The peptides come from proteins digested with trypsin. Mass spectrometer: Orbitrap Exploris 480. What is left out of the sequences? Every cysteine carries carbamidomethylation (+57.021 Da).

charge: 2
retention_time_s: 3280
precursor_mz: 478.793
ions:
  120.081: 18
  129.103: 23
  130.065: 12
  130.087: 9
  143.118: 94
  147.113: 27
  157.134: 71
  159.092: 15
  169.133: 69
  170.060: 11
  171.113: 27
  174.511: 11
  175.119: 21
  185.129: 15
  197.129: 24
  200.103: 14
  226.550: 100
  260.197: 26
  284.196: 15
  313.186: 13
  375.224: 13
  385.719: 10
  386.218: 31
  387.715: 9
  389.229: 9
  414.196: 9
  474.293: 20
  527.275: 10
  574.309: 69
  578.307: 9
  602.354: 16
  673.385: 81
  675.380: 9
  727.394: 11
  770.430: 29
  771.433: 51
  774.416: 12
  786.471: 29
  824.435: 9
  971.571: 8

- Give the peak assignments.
    147.11 y1 +K
  260.20 y2 +I
  375.22 y3 +D
  474.29 y4 +V
  602.35 y5 +Q
  673.39 y6 +A
  786.47 y7 +L
  171.11 b2 +GL
  284.20 b3 +L
  129.10 y1-H2O
  130.09 y1-NH3
  143.12 a2
  313.19 LAQ internal
  414.20 AQVD internal

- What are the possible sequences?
  * GLLAQVDIK (99%)

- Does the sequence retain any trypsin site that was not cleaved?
  No, none.

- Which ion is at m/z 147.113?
  The signal at m/z 147.113 is annotated y1: the last residue (K), charge 1+.

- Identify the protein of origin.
  Fimbrin (DAEQUDRAFT_730145, A0A165N6G5, Daedalea quercina), residues 232 to 240; the same sequence is also encoded elsewhere (other genes: 1).